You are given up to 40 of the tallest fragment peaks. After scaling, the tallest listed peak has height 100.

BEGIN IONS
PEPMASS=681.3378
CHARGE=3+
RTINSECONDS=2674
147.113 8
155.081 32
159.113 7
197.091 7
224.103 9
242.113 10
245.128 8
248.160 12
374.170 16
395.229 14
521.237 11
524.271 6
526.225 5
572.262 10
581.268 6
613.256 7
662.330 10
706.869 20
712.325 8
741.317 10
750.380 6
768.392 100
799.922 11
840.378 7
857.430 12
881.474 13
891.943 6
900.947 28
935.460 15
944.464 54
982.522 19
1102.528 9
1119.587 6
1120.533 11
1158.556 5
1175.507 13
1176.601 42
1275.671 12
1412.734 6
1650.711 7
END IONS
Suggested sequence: GPSSDSVHVGHTIPFEFTK
Confidence: near certain
Other contenders: none found
Molecular formula: C92H136N24O29
Theoretical neutral mass: 2040.9905 Da
Error: +0.5 ppm
Backbone bonds with an ion: 16 of 18
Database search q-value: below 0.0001
Protein match: Tryptophan--tRNA ligase, cytoplasmic (SMACR_06611, A0A8S8ZID7)
Protein's organism: Sordaria macrospora
Residues whose order the peaks leave open: S6-V7, P14-F15
Fragment ions: y1 +K 147.113; y2 +T 248.160; y3 +F 395.229; y4 +E 524.271; y6 +PF 768.392; y7 +I 881.474; y8 +T 982.522; y9 +H 1119.587; y10 +G 1176.601; y11 +V 1275.671; y12 +H 1412.734; y12²⁺ 706.869; y14²⁺ +SV 799.922; y15²⁺ +D 857.430; y16²⁺ +S 900.947; y17²⁺ +S 944.464; y18³⁺ +P 662.330; b2 +GP 155.081; b3 +S 242.113; b12²⁺ 581.268; y6-H2O 750.380; y16-H2O²⁺ 891.943; y17-H2O²⁺ 935.460; b3-H2O 224.103; b12-H2O²⁺ 572.262; int. PF 245.128; int. PFE 374.170; int. PFEF 521.237

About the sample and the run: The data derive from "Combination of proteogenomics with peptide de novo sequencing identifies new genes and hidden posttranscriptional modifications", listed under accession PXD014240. Sample: Sordaria macrospora. The enzyme used for digestion was trypsin.